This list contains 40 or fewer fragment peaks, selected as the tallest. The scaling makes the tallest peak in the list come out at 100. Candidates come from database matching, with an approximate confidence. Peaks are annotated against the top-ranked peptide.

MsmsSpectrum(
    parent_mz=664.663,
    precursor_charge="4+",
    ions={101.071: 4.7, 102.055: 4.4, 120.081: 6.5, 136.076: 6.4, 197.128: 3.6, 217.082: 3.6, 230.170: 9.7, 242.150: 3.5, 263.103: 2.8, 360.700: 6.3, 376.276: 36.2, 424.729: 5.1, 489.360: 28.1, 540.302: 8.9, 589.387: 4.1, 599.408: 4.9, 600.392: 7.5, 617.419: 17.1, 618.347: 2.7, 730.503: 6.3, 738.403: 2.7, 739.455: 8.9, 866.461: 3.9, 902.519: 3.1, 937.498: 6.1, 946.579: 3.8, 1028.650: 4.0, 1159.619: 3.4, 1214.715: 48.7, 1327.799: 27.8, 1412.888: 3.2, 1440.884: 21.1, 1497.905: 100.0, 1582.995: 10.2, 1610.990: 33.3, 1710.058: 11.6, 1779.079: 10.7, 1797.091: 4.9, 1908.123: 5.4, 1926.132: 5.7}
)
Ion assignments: y1 376.276; y2 489.360; y3 617.419; y4 730.503; y6 946.579; b5 1028.650; b7 1214.715; b8 1327.799; b9 1440.884; b10 1497.905; b11 1610.990; b12 1710.058; b13 1797.091; b14 1926.132; y3-H2O 599.408; y3-NH3 600.392; b13-H2O 1779.079; b14-H2O 1908.123; a9 1412.888; a11 1582.995; int. SE 217.082; int. LQ 242.150; immonium Q 101.071; immonium E 102.055; cleaved tag 230.170
Candidate: [TMT6plex]-LQAEK[TMT6plex]ADLLGIVSELQLK[TMT6plex] [99%]
Elemental formula: C112[13C]12H214N25[15N]3O34
Calculated monoisotopic mass: 2654.6191 Da
Intensity explained: 85%
Source protein: Optineurin (OPTN, Q96CV9)
Residues: 150-167
Species: Homo sapiens
Stretches of unproven order: L1-K5, A6-D7

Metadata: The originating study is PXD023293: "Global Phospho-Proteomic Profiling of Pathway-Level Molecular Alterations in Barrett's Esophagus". The sample originates from Homo sapiens. Sample conditions: material: esophageal biopsy; multiplexed: Barrett's esophagus, paired adjacent normal and non-Barrett's control biopsies. Peptides were produced with trypsin as the protease. Data were collected on Q Exactive HF-X. The software merged each recognised isotope cluster into one peak at charge 1.